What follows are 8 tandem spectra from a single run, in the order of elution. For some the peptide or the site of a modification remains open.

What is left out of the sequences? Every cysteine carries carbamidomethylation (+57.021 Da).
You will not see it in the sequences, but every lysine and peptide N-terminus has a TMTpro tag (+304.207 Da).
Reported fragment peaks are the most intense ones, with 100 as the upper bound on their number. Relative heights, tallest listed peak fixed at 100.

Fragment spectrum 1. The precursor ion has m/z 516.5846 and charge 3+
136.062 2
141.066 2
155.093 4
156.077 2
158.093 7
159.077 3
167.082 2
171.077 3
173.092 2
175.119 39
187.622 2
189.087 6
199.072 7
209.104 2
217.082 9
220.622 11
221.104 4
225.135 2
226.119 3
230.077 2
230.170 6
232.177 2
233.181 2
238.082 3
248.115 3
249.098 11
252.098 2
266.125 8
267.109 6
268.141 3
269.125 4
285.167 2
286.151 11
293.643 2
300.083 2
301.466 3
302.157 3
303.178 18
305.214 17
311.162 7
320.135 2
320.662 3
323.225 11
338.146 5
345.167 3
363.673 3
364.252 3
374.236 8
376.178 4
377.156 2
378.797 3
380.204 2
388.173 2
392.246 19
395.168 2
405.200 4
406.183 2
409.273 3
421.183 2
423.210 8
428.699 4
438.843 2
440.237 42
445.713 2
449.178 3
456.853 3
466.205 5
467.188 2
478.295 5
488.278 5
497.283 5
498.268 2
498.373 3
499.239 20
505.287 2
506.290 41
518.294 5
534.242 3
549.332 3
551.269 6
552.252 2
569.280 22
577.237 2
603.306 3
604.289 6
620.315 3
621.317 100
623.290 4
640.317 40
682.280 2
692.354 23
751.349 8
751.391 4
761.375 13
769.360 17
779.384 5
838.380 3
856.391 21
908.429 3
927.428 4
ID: SVNLM[Oxidation]Y[Phospho]HQR (confidence 70%); alternatively SNVLM[Oxidation]Y[Phospho]HQR (confidence 15%); alternatively S[Phospho]VNLM[Oxidation]YHQR (confidence 10%)
Ions assigned (top candidate):
175.119: y1+
303.178: y2+
440.237: y3+
220.622: y3++
392.246: b1+
623.290: b7++
158.093: y1-NH3+
285.167: y2-H2O+
286.151: y2-NH3+
423.210: y3-NH3+
364.252: a1+
305.214: intact tag

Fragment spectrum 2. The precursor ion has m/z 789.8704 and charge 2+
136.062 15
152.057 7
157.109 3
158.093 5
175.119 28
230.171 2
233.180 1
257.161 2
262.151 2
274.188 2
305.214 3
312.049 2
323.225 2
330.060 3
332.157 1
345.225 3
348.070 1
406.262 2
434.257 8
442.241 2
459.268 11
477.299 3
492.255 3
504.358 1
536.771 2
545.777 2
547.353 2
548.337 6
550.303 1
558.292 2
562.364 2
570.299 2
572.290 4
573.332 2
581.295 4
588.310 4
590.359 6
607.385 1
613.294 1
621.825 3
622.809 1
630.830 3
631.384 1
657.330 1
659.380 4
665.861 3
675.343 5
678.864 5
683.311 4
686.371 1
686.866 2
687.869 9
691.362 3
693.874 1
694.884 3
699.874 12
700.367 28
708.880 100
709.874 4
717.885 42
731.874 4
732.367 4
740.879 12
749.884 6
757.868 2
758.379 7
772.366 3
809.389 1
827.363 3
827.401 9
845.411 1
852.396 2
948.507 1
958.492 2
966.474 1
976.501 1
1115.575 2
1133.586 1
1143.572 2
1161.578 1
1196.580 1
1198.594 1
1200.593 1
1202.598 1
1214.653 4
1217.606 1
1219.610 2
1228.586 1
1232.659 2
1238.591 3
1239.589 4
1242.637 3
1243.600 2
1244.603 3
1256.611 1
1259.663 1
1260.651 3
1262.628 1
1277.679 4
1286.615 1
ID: ERS[Phospho]M[Oxidation]SENAVR (confidence 90%); alternatively ERSM[Oxidation]S[Phospho]ENAVR (confidence 10%)
The peaks do not settle the modification site.
Mods: phosphorylation on S3 and oxidation on M4
Molecular formula: C53[13C]7H105N18[15N]2O25PS
Species: Mus musculus
Order not shown by the fragments: S3-M4
Ions assigned (top candidate):
175.119: y1+
274.188: y2+
345.225: y3+
459.268: y4+
588.310: y5+
675.343: y6+
434.257: b1+
590.359: b2+
157.109: y1-H2O+
158.093: y1-NH3+
257.161: y2-NH3+
442.241: y4-NH3+
570.299: y5-H2O+
657.330: y6-H2O+
758.379: y7-CH4SO+
573.332: b2-NH3+
659.380: b3-H3PO4+
406.262: a1+
562.364: a2+
740.879: precursor-H3PO4++
757.868: precursor-CH4SO++
305.214: intact tag

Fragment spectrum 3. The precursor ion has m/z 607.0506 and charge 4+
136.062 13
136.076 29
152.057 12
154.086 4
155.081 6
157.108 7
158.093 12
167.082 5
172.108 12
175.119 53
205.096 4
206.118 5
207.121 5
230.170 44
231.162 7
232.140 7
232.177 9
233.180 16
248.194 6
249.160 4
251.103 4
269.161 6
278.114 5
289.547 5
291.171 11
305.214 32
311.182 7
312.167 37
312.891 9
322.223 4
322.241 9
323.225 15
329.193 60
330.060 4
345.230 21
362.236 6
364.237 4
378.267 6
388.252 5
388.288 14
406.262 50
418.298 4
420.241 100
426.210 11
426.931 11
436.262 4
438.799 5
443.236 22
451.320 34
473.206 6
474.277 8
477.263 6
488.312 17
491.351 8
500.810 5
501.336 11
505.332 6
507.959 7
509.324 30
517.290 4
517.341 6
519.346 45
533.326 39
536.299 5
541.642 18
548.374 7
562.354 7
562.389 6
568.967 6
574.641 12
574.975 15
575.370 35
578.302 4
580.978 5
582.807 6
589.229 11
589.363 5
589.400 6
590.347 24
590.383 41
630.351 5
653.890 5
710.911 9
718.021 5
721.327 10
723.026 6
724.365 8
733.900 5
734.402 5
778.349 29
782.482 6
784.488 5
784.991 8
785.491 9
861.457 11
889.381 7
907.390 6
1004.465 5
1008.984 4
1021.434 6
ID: RKAS[Phospho]GSENEGDYNPGR (confidence 90%); alternatively RKASGS[Phospho]ENEGDYNPGR (confidence 5%)
The peaks do not settle the modification site.
Mods: phosphorylation on S4
Molecular formula: C85[13C]14H160N27[15N]4O37P
Species: Mus musculus
Order not shown by the fragments: K2-A3, S4-E7, D11-Y12
Ions assigned (top candidate):
175.119: y1+
232.140: y2+
329.193: y3+
443.236: y4+
721.327: y6+
778.349: y7+
907.390: y8+
1021.434: y9+
231.162: b1++
322.223: b3+++
157.108: y1-H2O+
158.093: y1-NH3+
311.182: y3-H2O+
312.167: y3-NH3+
426.210: y4-NH3+
889.381: y8-H2O+
438.799: b2-NH3++
517.341: b4-H3PO4++
589.363: b6-H3PO4++
653.890: b7-H3PO4++
710.911: b8-H3PO4++
861.457: b11-H3PO4++
136.076: immonium Y
305.214: intact tag

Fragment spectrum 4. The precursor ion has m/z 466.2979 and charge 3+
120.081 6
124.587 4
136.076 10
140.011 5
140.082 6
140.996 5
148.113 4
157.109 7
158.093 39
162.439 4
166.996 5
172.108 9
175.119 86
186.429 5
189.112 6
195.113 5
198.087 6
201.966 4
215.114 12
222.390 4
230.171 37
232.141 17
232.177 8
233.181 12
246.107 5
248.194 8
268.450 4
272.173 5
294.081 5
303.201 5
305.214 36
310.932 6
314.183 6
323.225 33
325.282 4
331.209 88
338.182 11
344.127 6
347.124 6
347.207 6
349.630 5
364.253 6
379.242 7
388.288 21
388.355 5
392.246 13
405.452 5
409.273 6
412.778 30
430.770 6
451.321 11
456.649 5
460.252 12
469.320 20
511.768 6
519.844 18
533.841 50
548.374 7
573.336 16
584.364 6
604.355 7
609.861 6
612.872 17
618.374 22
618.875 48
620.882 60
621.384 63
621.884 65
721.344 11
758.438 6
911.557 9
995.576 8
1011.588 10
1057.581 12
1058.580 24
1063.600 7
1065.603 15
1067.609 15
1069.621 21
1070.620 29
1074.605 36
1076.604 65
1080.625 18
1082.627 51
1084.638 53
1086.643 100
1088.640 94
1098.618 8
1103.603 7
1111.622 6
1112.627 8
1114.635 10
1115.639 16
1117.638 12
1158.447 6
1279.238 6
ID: SKLEVGR (confidence 99%)
Mods: only the fixed ones
Molecular formula: C49[13C]14H111N13[15N]4O17
Species: Mus musculus
Order not shown by the fragments: none
Ions assigned:
175.119: y1+
232.141: y2+
331.209: y3+
460.252: y4+
573.336: y5+
392.246: b1+
412.778: b2++
469.320: b3++
533.841: b4++
157.109: y1-H2O+
158.093: y1-NH3+
215.114: y2-NH3+
314.183: y3-NH3+
364.253: a1+
305.214: intact tag

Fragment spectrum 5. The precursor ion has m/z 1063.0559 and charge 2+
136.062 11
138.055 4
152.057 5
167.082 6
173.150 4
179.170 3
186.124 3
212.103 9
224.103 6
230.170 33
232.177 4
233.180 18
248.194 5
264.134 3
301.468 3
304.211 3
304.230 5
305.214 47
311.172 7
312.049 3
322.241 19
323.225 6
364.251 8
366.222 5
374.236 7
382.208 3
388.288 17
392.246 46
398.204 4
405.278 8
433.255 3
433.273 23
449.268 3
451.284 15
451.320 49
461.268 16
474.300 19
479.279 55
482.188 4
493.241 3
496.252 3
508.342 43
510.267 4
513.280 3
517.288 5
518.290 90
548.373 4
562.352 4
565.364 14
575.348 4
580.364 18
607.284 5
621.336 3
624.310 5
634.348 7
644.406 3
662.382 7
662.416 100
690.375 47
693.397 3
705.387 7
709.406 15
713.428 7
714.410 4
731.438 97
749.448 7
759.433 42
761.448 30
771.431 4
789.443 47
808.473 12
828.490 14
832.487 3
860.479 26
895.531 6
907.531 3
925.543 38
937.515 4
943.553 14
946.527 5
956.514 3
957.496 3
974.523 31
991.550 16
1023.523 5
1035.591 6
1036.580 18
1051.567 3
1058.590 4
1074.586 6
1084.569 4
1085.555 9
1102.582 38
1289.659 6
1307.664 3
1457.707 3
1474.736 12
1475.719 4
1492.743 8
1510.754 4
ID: SSPNVANQPPS[Phospho]PGGK (confidence 99%)
Mods: phosphorylation on S11
Molecular formula: C76[13C]14H148N21[15N]4O31P
Species: Mus musculus
Order not shown by the fragments: P3-N4, P9-S11
Ions assigned:
451.320: y1+
508.342: y2+
565.364: y3+
662.416: y4+
1023.523: y7+
392.246: b1+
479.279: b2+
690.375: b4+
789.443: b5+
860.479: b6+
974.523: b7+
1102.582: b8+
644.406: y4-H2O+
731.438: y5-H3PO4+
828.490: y6-H3PO4+
925.543: y7-H3PO4+
624.310: y9-H2O++
461.268: b2-H2O+
771.431: b5-H2O+
956.514: b7-H2O+
957.496: b7-NH3+
1084.569: b8-H2O+
1085.555: b8-NH3+
364.251: a1+
451.284: a2+
662.382: a4+
761.448: a5+
832.487: a6+
946.527: a7+
1074.586: a8+
212.103: int(PN)
311.172: int(PNV)
382.208: int(PNVA)
398.204: int(SPNV)
496.252: int(PNVAN)
305.214: intact tag

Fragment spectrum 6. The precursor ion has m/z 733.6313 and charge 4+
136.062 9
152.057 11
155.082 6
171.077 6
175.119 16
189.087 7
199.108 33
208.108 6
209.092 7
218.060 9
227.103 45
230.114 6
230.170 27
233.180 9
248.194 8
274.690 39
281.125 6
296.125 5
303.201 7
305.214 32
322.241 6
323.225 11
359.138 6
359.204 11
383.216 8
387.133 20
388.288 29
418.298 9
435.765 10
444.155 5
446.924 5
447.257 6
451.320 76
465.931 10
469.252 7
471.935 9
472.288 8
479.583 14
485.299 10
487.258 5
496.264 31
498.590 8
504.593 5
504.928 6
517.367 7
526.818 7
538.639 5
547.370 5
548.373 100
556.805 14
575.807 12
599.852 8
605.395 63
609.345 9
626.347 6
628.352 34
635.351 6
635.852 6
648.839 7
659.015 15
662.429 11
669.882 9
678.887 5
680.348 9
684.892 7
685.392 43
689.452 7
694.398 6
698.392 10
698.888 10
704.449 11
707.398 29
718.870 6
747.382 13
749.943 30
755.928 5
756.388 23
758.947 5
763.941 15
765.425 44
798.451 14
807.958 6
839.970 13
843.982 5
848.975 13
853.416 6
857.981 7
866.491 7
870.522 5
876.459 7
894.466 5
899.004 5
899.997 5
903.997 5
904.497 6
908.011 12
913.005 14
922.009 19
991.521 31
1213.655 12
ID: SRRPS[Phospho]VTQGTGLSTQPECGPK (confidence 95%)
Mods: phosphorylation on S5
Molecular formula: C107[13C]14H206N33[15N]4O42PS
Species: Mus musculus
Order not shown by the fragments: S1-R3, P4-Q8, G9-G11, L12-Q15
Ions assigned:
451.320: y1+
548.373: y2+
274.690: y2++
605.395: y3+
303.201: y3++
765.425: y4+
383.216: y4++
894.466: y5+
991.521: y6+
496.264: y6++
704.449: b3+
648.839: b8++
756.388: b11++
504.593: b11+++
876.459: y5-H2O+
487.258: y6-H2O++
870.522: b5-H3PO4+
435.765: b5-H3PO4++
485.299: b6-H3PO4++
575.807: b7-H2O++
599.852: b8-H3PO4++
678.887: b10-H3PO4++
718.870: b10-H2O++
707.398: b11-H3PO4++
747.382: b11-H2O++
763.941: b12-H3PO4++
857.981: b14-H3PO4++
922.009: b15-H3PO4++
155.082: int(GP)
171.077: int(ST-H2O)
189.087: int(ST)
199.108: int(PE-CO)
209.092: int(PE-H2O)
218.060: int(CG)
227.103: int(PE)
230.114: int(TQ)
387.133: int(PEC)
444.155: int(PECG)
305.214: intact tag
504.928: b11+++ iso1

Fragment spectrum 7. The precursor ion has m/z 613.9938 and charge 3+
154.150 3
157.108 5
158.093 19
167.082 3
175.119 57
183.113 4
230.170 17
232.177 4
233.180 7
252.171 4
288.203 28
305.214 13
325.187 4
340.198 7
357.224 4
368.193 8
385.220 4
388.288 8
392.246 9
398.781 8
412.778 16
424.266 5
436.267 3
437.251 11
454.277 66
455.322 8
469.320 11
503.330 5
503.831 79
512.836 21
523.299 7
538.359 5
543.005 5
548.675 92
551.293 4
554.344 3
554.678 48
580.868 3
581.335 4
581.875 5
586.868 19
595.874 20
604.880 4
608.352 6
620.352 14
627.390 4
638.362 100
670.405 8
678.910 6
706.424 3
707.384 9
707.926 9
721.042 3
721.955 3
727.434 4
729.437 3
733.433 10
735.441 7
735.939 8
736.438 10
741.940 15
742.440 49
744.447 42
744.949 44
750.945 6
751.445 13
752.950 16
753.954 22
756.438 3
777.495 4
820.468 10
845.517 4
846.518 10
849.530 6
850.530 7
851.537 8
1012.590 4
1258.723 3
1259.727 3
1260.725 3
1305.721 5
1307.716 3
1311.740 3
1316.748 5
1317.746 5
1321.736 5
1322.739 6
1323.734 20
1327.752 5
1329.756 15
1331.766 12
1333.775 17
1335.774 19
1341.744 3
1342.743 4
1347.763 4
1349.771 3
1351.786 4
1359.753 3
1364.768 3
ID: SKLS[Phospho]PSPS[Phospho]LR (confidence 98%)
Mods: phosphorylation on S4 and phosphorylation on S8
Molecular formula: C62[13C]14H134N16[15N]4O27P2
Species: Mus musculus
Order not shown by the fragments: S4-S8
Ions assigned:
175.119: y1+
288.203: y2+
392.246: b1+
412.778: b2++
469.320: b3++
157.108: y1-H2O+
158.093: y1-NH3+
357.224: y3-H3PO4+
454.277: y4-H3PO4+
638.362: y6-H3PO4+
503.831: b4-H3PO4++
595.874: b6-H3PO4++
581.335: precursor-H3PO4+++
305.214: intact tag

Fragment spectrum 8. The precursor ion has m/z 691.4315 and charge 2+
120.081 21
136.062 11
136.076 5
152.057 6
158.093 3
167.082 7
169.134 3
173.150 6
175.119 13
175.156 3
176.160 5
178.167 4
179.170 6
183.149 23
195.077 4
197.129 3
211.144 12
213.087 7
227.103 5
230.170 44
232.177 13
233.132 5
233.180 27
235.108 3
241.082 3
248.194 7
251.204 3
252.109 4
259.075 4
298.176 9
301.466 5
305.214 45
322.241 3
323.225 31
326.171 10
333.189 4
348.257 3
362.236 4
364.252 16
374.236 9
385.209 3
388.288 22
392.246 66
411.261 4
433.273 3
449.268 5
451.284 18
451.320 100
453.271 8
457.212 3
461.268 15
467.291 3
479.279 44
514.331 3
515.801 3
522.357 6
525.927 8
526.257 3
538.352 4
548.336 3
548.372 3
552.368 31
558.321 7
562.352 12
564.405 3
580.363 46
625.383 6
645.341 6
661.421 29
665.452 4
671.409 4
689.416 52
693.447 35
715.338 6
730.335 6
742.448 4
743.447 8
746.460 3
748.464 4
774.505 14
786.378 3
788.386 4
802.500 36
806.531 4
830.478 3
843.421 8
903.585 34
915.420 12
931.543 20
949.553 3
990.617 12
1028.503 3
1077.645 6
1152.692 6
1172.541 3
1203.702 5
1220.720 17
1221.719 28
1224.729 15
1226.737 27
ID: SSPLIEK (confidence 99%)
Mods: only the fixed ones
Molecular formula: C50[13C]14H110N10[15N]4O18
Species: Mus musculus
Order not shown by the fragments: none
Ions assigned:
451.320: y1+
580.363: y2+
693.447: y3+
806.531: y4+
903.585: y5+
990.617: y6+
392.246: b1+
479.279: b2+
689.416: b4+
802.500: b5+
931.543: b6+
562.352: y2-H2O+
461.268: b2-H2O+
558.321: b3-H2O+
671.409: b4-H2O+
364.252: a1+
451.284: a2+
548.336: a3+
661.421: a4+
774.505: a5+
183.149: int(PL-CO)
211.144: int(PL)
298.176: int(SPL)
411.261: int(SPLI)
453.271: int(PLIE)
305.214: intact tag

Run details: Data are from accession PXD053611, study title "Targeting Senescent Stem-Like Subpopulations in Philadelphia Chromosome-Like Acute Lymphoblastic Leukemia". Species of origin: Mus musculus. Protease: trypsin. MS instrument: Q Exactive HF | fragmentation: HCD.